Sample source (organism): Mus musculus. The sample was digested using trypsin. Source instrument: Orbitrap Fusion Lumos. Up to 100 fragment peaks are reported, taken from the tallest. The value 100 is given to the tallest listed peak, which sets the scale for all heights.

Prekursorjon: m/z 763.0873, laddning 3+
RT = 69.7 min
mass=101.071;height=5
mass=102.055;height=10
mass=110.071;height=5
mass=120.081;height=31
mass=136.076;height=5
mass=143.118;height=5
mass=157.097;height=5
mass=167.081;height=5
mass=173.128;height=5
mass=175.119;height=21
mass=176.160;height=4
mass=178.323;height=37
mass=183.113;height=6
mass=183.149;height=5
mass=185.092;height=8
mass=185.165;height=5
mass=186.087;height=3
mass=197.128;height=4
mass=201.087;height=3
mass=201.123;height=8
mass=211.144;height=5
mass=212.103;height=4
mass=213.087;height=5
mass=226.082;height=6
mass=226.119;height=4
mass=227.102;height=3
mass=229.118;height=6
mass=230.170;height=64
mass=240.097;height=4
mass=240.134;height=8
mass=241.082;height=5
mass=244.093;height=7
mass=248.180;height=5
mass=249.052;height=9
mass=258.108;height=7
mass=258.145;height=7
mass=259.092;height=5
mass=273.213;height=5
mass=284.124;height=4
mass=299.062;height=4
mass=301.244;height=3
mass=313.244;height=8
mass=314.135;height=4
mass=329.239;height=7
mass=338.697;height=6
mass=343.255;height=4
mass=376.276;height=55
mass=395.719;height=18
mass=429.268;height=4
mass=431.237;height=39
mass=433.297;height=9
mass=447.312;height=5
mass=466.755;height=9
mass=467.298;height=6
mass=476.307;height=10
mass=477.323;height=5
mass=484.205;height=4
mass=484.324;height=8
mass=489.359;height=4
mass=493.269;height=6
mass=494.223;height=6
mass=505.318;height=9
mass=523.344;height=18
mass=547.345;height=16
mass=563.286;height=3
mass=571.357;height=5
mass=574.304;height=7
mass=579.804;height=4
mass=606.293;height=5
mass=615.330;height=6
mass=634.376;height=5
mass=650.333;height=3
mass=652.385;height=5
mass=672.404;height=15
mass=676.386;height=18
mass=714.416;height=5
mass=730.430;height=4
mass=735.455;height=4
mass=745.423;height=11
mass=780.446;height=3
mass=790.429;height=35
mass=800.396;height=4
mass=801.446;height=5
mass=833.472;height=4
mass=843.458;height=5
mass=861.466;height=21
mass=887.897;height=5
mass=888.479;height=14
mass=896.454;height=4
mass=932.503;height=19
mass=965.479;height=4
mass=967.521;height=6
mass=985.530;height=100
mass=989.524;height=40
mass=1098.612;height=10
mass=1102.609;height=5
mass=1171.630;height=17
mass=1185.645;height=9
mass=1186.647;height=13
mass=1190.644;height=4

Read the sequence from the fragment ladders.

Taking the precursor at m/z 763.0873 with its charge of 3+, we get a neutral mass of 2286.240 Da.

y series, reading in from the C-terminus, initial value water plus a proton (19.018):
y1 175.119: +156.101 = R
y? 484.324: +309.205 = residues not identified by this step
y? 571.357: +87.033 = S
y? 672.404: +101.047 = T
y? 801.446: +129.042 = E
y? 888.479: +87.033 = S
y? 985.530: +97.051 = P
y? 1098.612: +113.082 = L/I
y? 1185.645: +87.033 = S
MH+ - last y ion: 1101.60 = residues not identified by this step

Start at 1.007 (a proton) and follow the b series from the N-terminus:
b1 329.239: +328.232 = V with the terminal +229.16
b2 476.307: +147.068 = F
b3 547.345: +71.038 = A
b4 676.386: +129.041 = E
b5 790.429: +114.043 = N
b6 861.466: +71.037 = A
b7 932.503: +71.037 = A
b8 989.524: +57.021 = G
b9 1102.609: +113.085 = L/I

That gives [TMT6plex]-VFAENAAGLSLPSETS[gap 309.205]R; these steps do not settle the rest. I and L are not distinguished.

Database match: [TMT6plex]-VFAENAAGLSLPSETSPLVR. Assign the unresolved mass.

PLV weighs 309.205, for the gap of 309.205.
Total: 2286.242 Da calculated, 2286.240 Da from the precursor.

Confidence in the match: secure
Peak labels:
- 985.530: y9
- 230.170: cleaved tag
- 989.524: b8
- 790.429: b5
- 120.081: imm. F
- 861.466: b6
- 175.119: y1
- 932.503: b7
- 676.386: b4
- 1171.630: b10-H2O
- 547.345: b3
- 672.404: y6
- 888.479: y8
- 1186.647: y11+i
- 1098.612: y10
- 476.307: b2
- 102.055: imm. E
- 1185.645: y11
- 484.324: y4
- 240.134: internal GLS-H2O
- 185.092: internal PS
- 201.123: internal LS
- 244.093: internal EN
- 329.239: b1
- 258.145: internal GLS
- 493.269: y9^2
- 967.521: y9-H2O
- 183.113: internal LS-H2O
- 467.298: y4-NH3
- 226.082: internal EN-H2O
- 843.458: b6-H2O
- 571.357: y5
- 801.446: y7
- 183.149: internal LP-CO
- 167.081: internal PS-H2O
- 1102.609: b9
- 157.097: internal PS-CO
- 211.144: internal LP
- 173.128: internal LS-CO
- 833.472: a6
- 314.135: internal PSE
- 301.244: a1
- 186.087: internal NA
- 201.087: internal AE